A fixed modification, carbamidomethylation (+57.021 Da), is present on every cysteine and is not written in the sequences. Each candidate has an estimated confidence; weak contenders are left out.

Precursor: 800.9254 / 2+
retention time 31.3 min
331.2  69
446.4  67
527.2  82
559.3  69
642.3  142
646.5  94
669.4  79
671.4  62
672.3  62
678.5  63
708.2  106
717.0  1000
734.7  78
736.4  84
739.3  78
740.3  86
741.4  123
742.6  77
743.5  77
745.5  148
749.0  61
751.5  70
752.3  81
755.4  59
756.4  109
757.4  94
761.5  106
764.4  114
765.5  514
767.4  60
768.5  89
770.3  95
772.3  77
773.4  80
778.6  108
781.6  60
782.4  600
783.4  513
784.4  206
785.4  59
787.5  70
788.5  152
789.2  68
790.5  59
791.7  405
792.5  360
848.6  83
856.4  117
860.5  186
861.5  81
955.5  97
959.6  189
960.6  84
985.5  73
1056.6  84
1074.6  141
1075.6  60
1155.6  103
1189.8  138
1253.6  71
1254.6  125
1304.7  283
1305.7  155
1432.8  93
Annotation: 446.4 (y4), 646.5 (y6 +TV), 745.5 (y7 +V), 860.5 (y8 +D), 959.6 (y9 +V), 1074.6 (y10 +D), 1189.8 (y11 +D), 1304.7 (y12 +D), 1432.8 (y13 +K), 717.0 (y13(2+)), 765.5 (y14(2+) +P), 527.2 (b5), 642.3 (b6 +D), 741.4 (b7 +V), 856.4 (b8 +D), 955.5 (b9 +V), 1155.6 (b11 +TV), 1254.6 (b12 +V), 678.5 (b13(2+) +T), 756.4 (y14-H2O(2+)), 1056.6 (b10 or y10-H2O), 791.7 (parent-H2O(2+)), 861.5 (y8 iso1), 960.6 (y9 iso1), 1075.6 (y10 iso1), 1305.7 (y12 iso1)
Rank 1: APKDDDVDVTVVTVK
Probability: 99%
Alternatives: n/a
Elemental formula: C69H117N17O26 | Calculated mass: 1599.8356 Da | Neutral mass: 1599.836 Da | Stretches of unproven order: T10-V11, V14-K15

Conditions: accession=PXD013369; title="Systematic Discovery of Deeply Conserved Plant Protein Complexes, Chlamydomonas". The sample material stems from Chlamydomonas reinhardtii. Conditions of this sample: run type: fraction series; material: whole cells; fraction: 50. Proteolytic enzyme: trypsin. Fragmentation was done with CID. The fragment scans are low resolution (about ±0.5 m/z).